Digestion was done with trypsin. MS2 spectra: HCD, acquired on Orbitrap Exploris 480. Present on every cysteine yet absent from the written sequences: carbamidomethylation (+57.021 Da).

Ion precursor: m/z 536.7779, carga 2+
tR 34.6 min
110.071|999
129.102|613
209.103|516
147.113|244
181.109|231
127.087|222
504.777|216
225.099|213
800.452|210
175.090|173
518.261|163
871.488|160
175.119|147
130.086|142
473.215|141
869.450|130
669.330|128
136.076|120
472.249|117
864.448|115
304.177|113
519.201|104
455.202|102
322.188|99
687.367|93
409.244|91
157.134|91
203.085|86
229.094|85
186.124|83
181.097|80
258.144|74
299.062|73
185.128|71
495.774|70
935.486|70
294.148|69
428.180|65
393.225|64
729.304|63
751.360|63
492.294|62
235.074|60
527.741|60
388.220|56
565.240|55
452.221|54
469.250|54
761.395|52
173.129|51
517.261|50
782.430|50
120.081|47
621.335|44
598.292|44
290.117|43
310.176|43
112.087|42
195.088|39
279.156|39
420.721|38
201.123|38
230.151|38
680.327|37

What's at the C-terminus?
The residue is lysine (K).

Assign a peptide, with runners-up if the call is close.
1. HALAVEGTM[Oxidation]K (confidence 99%)

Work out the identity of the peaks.
110.071 imm H, 129.102 y1-18, 130.086 y1-17, 147.113 y1, 181.109 a2, 209.103 b2, 230.151 y2-64, 294.148 y2, 304.177 b3-18, 322.188 b3, 388.220 y4-64, 393.225 b4, 452.221 y4, 492.294 b5, 504.777 precursor-64^2, 517.261 y5-64, 621.335 b6, 680.327 y6, 687.367 y7-64, 751.360 y7, 761.395 b8-18, 800.452 y8-64, 864.448 y8, 871.488 y9-64, 935.486 y9